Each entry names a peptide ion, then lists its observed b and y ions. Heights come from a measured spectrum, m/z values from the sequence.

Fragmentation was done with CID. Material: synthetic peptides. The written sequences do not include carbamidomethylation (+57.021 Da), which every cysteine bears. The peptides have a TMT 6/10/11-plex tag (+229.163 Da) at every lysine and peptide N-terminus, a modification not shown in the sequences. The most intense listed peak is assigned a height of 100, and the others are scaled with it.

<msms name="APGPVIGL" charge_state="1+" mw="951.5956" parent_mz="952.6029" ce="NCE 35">
<moz>652.403 764.487 651.403 821.508 498.329 301.207 455.282 398.260 555.350</moz>
<height>100 46 27 12 8 6 5 1 1</height>
<ann>"y7" "b6" "b5" "b7" "y5" "b1" "b3" "b2" "y6"</ann>
</msms>

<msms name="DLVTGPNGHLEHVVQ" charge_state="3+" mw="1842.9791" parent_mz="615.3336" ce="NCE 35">
<moz>849.462 799.928 750.394 557.350 681.864 560.801 246.145 593.802 715.419 345.213 658.397 565.291 724.399 983.536 458.281 482.272 926.514</moz>
<height>100 80 77 20 14 10 9 5 4 3 3 2 2 2 1 1 1</height>
<ann>"b14++" "b13++" "b12++" "b3" "b11++" "b9++" "y2" "y11++" "b5" "y3" "b4" "y10++" "y6" "b8" "b2" "y4" "b7"</ann>
</msms>

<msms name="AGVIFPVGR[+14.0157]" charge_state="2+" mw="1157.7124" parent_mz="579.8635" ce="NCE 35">
<moz>717.450 570.381 858.520 702.430 457.297 970.592 913.571 429.763 442.277 589.346 358.229 301.207 801.498 189.135 351.719 246.156 345.224 814.502</moz>
<height>100 70 60 56 53 37 29 24 24 24 23 21 12 9 6 2 2 2</height>
<ann>"b5" "b4" "y8" "y6" "b3" "b8" "b7" "y8++" "y4" "y5" "b2" "b1" "y7" "y1" "y6++" "y2" "y3" "b6"</ann>
</msms>

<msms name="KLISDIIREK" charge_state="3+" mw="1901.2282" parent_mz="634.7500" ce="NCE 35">
<moz>444.297 1015.655 376.276 508.331 505.318 601.869 763.987 621.415 658.411 564.873 699.466 387.755 407.302 887.588 587.428 350.760 501.811 700.512 545.327 294.218 450.818 774.503 813.596 900.628 1089.646 1128.739 331.213 661.419</moz>
<height>100 52 26 25 15 14 13 11 11 10 9 8 8 8 7 5 5 5 3 2 2 2 2 2 2 2 1 1</height>
<ann>"y5++" "b5" "y1" "b5++" "y2" "y8++" "b9++" "b7++" "y9++" "b6++" "b8++" "y4++" "b3++" "y5" "b1" "b2++" "y6++" "b2" "y7++" "b1++" "b4++" "y4" "b3" "b4" "y7" "b6" "y3++" "y3"</ann>
</msms>

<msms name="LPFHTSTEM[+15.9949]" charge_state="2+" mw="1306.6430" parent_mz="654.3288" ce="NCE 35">
<moz>571.806 724.434 825.482 587.375 413.245 343.254 965.403 912.514 584.223 1013.562 456.761 507.285 483.176 721.282 1142.604 362.721 396.144 295.096 434.679 440.307 868.351</moz>
<height>100 34 23 20 17 16 16 15 10 10 9 9 8 7 7 6 5 3 3 1 1</height>
<ann>"b8++" "b4" "b5" "b3" "b5++" "b1" "y8" "b6" "y5" "b7" "b6++" "b7++" "y4" "y6" "b8" "b4++" "y3" "y2" "y7++" "b2" "y7"</ann>
</msms>

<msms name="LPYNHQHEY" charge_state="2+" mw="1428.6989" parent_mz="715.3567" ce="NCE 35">
<moz>624.820 982.531 560.298 854.472 1087.459 448.183 491.769 343.254 603.370 576.241 827.343 427.740 717.413 544.233 1119.590</moz>
<height>100 59 58 30 30 28 25 22 7 4 4 3 3 2 2</height>
<ann>"b8++" "b6" "b7++" "b5" "y8" "y3" "b6++" "b1" "b3" "y4" "y6" "b5++" "b4" "y8++" "b7"</ann>
</msms>

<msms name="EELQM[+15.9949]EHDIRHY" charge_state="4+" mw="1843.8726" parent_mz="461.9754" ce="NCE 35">
<moz>294.666 629.285 488.255 558.748 555.273 622.777 601.339 453.215 420.709 485.230 182.081 415.521 359.213 588.325 372.835 475.241 679.320 319.140 571.771 729.398</moz>
<height>100 66 25 24 15 11 10 8 5 5 4 4 3 3 2 2 2 1 1 1</height>
<ann>"y4++" "b8++" "b2" "y8++" "b11+++" "y9++" "b3" "y10+++" "y6++" "y7++" "y1" "y9+++" "b1" "y4" "y8+++" "y3" "y10++" "y2" "b7++" "b4"</ann>
</msms>

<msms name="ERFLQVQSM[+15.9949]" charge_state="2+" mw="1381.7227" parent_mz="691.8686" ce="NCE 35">
<moz>565.830 609.346 1002.593 1130.652 903.525 501.800 775.466 452.266 253.085 1217.684 359.213 1024.524 515.314 662.382 381.144 480.212 388.237 608.271 721.355 868.423</moz>
<height>100 82 37 28 24 15 14 11 10 8 7 7 6 6 4 4 3 3 1 1</height>
<ann>"b7++" "b8++" "b6" "b7" "b5" "b6++" "b4" "b5++" "y2" "b8" "b1" "y8" "b2" "b3" "y3" "y4" "b4++" "y5" "y6" "y7"</ann>
</msms>

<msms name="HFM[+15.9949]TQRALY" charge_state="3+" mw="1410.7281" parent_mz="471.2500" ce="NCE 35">
<moz>615.834 449.726 367.229 559.292 751.410 182.081 331.170 514.298 523.774 257.652 650.362 522.303 295.165 381.694 523.260 366.202 376.208 445.723 898.445</moz>
<height>100 61 26 24 16 13 13 10 9 7 5 4 3 3 3 2 2 2 2</height>
<ann>"b8++" "y7++" "b1" "b7++" "y6" "y1" "b3++" "b2" "b6++" "b2++" "y5" "y4" "y2" "b4++" "y8++" "y3" "y6++" "b5++" "y7"</ann>
</msms>

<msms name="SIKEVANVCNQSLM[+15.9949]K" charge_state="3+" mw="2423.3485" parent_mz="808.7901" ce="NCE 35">
<moz>787.544 851.486 600.871 650.405 458.797 636.395 730.421 508.331 543.850 723.427 894.988 951.530 1125.559 376.276 523.311 965.529 1086.692 1299.804 1015.655 1025.047 1200.735</moz>
<height>100 12 10 8 6 5 5 4 4 4 4 4 4 3 2 2 2 2 1 1 1</height>
<ann>"b3" "y5" "b7++" "b8++" "b4++" "y3" "b9++" "b5++" "b6++" "y4" "b12++" "b13++" "y7" "y1" "y2" "y6" "b6" "b8" "b5" "b14++" "b7"</ann>
</msms>